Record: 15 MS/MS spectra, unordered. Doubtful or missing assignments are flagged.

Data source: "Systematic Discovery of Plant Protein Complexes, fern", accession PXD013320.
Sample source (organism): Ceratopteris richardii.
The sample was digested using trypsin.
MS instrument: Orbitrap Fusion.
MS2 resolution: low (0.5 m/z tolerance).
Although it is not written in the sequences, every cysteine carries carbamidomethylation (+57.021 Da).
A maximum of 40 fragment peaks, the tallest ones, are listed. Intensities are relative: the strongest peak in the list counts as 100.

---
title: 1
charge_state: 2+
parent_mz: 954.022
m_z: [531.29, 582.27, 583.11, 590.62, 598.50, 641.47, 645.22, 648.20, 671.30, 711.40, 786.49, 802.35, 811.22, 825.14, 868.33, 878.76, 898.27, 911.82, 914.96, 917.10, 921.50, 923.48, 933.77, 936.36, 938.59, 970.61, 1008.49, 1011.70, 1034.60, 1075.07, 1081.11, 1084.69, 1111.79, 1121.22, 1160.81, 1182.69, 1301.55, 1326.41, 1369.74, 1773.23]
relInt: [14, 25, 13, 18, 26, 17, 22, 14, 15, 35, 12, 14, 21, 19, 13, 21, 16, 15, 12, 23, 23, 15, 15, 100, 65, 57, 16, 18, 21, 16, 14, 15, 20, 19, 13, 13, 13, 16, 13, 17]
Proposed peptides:
* [-17.0265]-QLEDIELIAIDLADKPK, probability 0.90
Fragment assignments: 671.30 -> y6, 786.49 -> y7, 970.61 -> y9, 582.27 -> b5, 711.40 -> b6, 1008.49 -> b9

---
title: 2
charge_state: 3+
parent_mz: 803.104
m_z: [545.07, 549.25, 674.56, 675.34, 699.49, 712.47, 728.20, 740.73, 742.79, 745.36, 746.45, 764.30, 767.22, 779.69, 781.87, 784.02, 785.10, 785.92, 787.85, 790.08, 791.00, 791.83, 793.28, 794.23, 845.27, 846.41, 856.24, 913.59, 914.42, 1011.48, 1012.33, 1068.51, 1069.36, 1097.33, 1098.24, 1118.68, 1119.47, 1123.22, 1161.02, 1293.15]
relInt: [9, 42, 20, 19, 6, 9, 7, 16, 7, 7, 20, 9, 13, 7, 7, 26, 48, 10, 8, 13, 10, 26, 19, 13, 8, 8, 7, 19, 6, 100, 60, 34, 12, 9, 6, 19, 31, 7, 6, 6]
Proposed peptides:
* VATNPVNLEAATEPPINLYRPK, probability 0.90
Fragment assignments: 549.25 -> y9++, 913.59 -> y16++, 1011.48 -> y18++, 1068.51 -> y19++, 1119.47 -> y20++, 746.45 -> y20+++

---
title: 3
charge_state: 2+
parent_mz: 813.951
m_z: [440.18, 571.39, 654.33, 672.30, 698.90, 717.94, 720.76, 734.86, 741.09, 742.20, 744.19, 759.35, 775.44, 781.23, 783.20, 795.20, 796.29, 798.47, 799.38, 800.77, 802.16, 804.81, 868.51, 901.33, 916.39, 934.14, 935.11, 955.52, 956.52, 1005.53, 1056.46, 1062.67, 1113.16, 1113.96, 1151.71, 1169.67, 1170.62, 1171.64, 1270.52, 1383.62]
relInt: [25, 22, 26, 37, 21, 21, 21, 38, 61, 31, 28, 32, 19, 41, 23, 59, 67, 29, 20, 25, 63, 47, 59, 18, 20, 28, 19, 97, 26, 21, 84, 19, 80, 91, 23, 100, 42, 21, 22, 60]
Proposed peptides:
* GAETVLTSPTELALPK, probability 0.90
Fragment assignments: 868.51 -> y8, 955.52 -> y9, 1056.46 -> y10, 1169.67 -> y11, 571.39 -> b6, 672.30 -> b7, 759.35 -> b8, 1270.52 -> b13, 1383.62 -> b14, 1151.71 -> y11-H2O, 440.18 -> b5-H2O, 654.33 -> b7-H2O, 804.81 -> parent-H2O++, 956.52 -> y9 isotope, 1170.62 -> y11 isotope

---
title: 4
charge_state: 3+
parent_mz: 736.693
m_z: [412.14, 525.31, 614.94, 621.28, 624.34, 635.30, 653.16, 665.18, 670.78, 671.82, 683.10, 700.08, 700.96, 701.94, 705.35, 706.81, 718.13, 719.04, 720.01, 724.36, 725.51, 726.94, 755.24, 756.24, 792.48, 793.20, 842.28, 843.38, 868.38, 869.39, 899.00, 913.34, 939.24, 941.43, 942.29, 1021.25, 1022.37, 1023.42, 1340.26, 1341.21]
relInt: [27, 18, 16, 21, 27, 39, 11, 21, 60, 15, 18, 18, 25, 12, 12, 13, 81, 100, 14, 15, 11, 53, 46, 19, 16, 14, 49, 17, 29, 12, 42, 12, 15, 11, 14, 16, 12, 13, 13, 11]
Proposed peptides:
* YEDNFDANSNVAIMVLPAPK, probability 0.90
Fragment assignments: 412.14 -> y4, 525.31 -> y5, 624.34 -> y6, 755.24 -> y7, 868.38 -> y8, 1023.42 -> y19++, 635.30 -> b11++, 1340.26 -> b12, 670.78 -> b12++, 726.94 -> b13++, 793.20 -> b14++, 842.28 -> b15++, 899.00 -> b16++, 718.13 -> b13-H2O++, 756.24 -> y7 isotope, 869.39 -> y8 isotope, 1341.21 -> b12 isotope

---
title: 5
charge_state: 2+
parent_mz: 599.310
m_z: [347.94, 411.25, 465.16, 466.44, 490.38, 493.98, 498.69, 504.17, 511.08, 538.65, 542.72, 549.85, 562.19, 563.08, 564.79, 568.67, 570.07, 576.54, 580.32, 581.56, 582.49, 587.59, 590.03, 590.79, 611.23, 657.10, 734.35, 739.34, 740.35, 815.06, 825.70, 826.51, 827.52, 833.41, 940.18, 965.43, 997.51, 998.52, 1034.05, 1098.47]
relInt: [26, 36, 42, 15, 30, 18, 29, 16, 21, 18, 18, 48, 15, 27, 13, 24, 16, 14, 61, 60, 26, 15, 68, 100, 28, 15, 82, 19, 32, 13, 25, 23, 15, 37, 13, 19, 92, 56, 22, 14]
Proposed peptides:
* VTGNSQSITYK, probability 0.99
Fragment assignments: 411.25 -> y3, 611.23 -> y5, 739.34 -> y6, 997.51 -> y9, 1098.47 -> y10, 549.85 -> y10++, 590.79 -> parent-H2O++, 998.52 -> y9 isotope

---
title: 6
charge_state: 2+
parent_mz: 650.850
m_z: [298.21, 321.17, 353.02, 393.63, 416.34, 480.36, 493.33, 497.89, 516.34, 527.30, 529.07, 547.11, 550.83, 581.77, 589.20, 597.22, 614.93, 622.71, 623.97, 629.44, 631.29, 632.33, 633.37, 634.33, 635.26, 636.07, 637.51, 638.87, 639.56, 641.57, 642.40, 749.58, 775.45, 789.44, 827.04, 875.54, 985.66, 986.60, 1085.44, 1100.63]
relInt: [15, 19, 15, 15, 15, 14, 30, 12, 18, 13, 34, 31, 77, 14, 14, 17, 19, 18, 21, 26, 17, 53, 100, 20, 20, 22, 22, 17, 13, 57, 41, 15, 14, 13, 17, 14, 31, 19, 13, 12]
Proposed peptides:
* LSDPIEVMGALR, probability 0.90
Fragment assignments: 416.34 -> y4, 547.11 -> y5, 775.45 -> y7, 985.66 -> y9, 493.33 -> y9++, 1100.63 -> y10, 550.83 -> y10++, 629.44 -> y6-NH3, 298.21 -> b3-H2O, 637.51 -> b6-H2O, 641.57 -> parent-H2O++, 986.60 -> y9 isotope

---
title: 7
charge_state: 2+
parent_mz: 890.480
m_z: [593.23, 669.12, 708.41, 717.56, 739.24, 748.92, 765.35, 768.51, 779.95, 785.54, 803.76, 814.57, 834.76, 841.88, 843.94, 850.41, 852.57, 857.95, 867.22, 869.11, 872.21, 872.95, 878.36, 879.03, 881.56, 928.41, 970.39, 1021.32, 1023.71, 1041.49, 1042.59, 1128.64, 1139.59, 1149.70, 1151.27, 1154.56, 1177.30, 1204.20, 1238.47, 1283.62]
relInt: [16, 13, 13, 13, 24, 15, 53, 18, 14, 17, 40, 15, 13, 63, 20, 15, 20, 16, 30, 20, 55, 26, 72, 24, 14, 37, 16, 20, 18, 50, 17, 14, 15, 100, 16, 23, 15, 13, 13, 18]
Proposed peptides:
* ILASLQILYGDGTSSNK, probability 0.90
Fragment assignments: 593.23 -> y6, 708.41 -> y7, 765.35 -> y8, 928.41 -> y9, 1041.49 -> y10, 1154.56 -> y11, 852.57 -> b8, 881.56 -> parent-H2O++, 1042.59 -> y10 isotope

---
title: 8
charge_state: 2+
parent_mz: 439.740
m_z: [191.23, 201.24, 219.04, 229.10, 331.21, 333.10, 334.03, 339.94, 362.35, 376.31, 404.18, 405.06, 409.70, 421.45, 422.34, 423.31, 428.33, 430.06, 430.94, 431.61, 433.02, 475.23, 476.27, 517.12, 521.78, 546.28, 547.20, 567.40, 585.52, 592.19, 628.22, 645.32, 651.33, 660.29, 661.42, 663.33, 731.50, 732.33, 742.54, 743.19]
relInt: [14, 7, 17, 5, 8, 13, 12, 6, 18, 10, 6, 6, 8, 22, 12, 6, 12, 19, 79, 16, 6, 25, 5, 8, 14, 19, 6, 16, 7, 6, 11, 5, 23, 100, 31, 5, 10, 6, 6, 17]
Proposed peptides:
* FANALQSK, probability 0.99
Fragment assignments: 475.23 -> y4, 546.28 -> y5, 660.29 -> y6, 731.50 -> y7, 219.04 -> b2, 333.10 -> b3, 404.18 -> b4, 517.12 -> b5, 645.32 -> b6, 732.33 -> b7, 229.10 -> y4-H2O++, 628.22 -> b6-NH3, 430.94 -> parent-H2O++, 476.27 -> y4 isotope, 547.20 -> y5 isotope, 661.42 -> y6 isotope

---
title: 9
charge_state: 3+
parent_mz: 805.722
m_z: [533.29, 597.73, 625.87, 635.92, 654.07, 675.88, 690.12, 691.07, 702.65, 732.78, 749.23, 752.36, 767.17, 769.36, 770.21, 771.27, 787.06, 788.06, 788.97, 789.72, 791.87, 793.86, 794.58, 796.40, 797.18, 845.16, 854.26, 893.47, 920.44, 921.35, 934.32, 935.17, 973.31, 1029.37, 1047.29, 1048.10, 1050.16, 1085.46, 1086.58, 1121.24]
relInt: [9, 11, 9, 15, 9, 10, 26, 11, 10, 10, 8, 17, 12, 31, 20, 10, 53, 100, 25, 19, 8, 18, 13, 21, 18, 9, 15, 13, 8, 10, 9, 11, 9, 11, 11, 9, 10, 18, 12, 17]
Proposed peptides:
* YPTTGTEALLM[+15.9949]GMLTEGTSQAAR, probability 0.35
* YPTTGTEALLMGM[+15.9949]LTEGTSQAAR, probability 0.20
The fragments leave the site open.
Fragment assignments under the best match: 920.44 -> y9, 934.32 -> b9, 597.73 -> b11++, 1050.16 -> b20++, 1085.46 -> b21++, 1121.24 -> b22++

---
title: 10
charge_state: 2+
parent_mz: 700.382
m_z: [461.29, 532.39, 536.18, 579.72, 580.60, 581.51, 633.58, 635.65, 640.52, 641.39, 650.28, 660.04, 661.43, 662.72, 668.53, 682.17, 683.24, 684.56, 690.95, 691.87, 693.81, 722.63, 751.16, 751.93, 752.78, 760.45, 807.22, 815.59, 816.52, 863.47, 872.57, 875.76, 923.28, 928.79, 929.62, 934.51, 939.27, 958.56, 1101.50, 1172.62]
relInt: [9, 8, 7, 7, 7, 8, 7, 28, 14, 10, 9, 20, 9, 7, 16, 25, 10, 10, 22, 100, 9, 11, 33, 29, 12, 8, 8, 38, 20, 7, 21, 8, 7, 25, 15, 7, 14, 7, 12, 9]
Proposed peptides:
* NLALEVVEAGWAK, probability 0.99
Fragment assignments: 461.29 -> y4, 532.39 -> y5, 661.43 -> y6, 760.45 -> y7, 1101.50 -> y10, 1172.62 -> y11, 640.52 -> b6

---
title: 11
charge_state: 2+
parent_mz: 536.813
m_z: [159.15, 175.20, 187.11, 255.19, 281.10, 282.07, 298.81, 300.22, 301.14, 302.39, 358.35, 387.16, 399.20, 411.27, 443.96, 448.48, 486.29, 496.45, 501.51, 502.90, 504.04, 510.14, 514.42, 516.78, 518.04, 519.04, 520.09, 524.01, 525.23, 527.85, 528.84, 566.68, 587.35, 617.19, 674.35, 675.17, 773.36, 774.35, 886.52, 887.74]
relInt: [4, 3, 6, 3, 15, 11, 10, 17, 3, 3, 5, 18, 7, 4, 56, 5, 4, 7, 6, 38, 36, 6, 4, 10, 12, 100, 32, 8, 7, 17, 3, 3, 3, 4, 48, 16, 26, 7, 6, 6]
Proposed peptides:
* SVLVGMKPGGK, probability 0.99
Fragment assignments: 486.29 -> y5, 617.19 -> y6, 674.35 -> y7, 773.36 -> y8, 387.16 -> y8++, 886.52 -> y9, 443.96 -> y9++, 300.22 -> b3, 399.20 -> b4, 587.35 -> b6, 159.15 -> a2, 527.85 -> parent-H2O++, 675.17 -> y7 isotope, 774.35 -> y8 isotope

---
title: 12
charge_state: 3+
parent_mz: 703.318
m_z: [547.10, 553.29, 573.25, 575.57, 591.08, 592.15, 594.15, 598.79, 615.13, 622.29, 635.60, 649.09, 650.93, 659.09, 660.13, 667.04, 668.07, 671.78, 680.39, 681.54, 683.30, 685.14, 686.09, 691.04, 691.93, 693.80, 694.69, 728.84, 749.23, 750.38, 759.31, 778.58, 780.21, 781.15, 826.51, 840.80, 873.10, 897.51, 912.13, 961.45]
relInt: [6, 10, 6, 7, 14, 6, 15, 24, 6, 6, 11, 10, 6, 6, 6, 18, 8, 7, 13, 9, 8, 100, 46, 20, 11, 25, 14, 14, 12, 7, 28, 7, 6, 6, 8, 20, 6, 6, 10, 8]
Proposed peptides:
* GEQLYSAYGSSGQWGQFDK, probability 0.90
Fragment assignments: 594.15 -> y5, 780.21 -> y6, 598.79 -> y11++, 680.39 -> y12++, 759.31 -> y14++, 840.80 -> y15++, 897.51 -> y16++, 961.45 -> y17++, 591.08 -> b5, 749.23 -> b7, 912.13 -> b8, 660.13 -> b6-H2O, 592.15 -> b5 isotope, 750.38 -> b7 isotope

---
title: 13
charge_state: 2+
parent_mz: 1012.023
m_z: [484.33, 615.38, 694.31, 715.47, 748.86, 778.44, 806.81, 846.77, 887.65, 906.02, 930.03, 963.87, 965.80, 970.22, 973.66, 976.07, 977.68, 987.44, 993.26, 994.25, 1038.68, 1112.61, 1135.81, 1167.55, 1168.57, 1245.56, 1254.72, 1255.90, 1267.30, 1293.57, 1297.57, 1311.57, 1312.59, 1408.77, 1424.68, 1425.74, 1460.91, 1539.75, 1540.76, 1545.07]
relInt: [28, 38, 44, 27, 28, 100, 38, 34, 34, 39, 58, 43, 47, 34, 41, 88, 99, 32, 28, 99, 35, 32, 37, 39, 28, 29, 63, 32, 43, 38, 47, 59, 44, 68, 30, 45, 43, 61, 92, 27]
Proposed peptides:
* ELAGIDLGSEFIYGLGSGPK, probability 0.90
Fragment assignments: 615.38 -> y7, 778.44 -> y8, 1038.68 -> y10, 1167.55 -> y11, 1254.72 -> y12, 1311.57 -> y13, 1424.68 -> y14, 1539.75 -> y15, 484.33 -> b5, 1245.56 -> b12, 1408.77 -> b13, 694.31 -> b7-H2O, 1168.57 -> y11 isotope, 1255.90 -> y12 isotope, 1312.59 -> y13 isotope

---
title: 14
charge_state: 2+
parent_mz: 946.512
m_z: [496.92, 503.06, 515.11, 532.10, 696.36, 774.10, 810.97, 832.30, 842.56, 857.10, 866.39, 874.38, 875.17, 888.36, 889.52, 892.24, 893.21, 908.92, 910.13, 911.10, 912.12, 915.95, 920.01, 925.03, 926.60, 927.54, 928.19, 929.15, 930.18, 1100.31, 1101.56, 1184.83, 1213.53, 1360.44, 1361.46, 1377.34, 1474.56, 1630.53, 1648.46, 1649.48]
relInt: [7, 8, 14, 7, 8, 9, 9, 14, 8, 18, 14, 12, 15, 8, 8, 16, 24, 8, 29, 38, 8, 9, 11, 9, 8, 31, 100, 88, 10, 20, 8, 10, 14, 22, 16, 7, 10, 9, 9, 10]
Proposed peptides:
* SLAFLFLNDNEITGLPK, probability 0.90
Fragment assignments: 515.11 -> y5, 1100.31 -> y10, 1213.53 -> y11, 1360.44 -> y12, 810.97 -> y14++, 532.10 -> b5, 1377.34 -> b12, 1648.46 -> b15, 774.10 -> b7-H2O, 888.36 -> b8-H2O, 1630.53 -> b15-H2O, 1361.46 -> y12 isotope, 1649.48 -> b15 isotope

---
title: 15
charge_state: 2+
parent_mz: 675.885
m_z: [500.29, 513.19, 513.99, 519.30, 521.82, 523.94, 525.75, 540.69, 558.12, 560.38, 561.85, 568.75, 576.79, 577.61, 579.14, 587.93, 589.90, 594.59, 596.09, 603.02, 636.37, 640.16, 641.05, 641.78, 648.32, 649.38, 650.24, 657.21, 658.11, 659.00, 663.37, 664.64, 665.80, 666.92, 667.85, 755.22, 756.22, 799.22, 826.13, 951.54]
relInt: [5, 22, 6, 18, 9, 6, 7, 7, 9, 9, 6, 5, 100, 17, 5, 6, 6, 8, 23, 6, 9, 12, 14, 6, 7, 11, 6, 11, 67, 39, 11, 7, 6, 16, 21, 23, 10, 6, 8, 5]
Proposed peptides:
* VVPASAAPPVDLSK, probability 0.90
Fragment assignments: 658.11 -> y6, 755.22 -> y7, 826.13 -> y8, 576.79 -> y12++, 596.09 -> b7, 640.16 -> y6-H2O, 641.05 -> y6-NH3, 666.92 -> parent-H2O++, 756.22 -> y7 isotope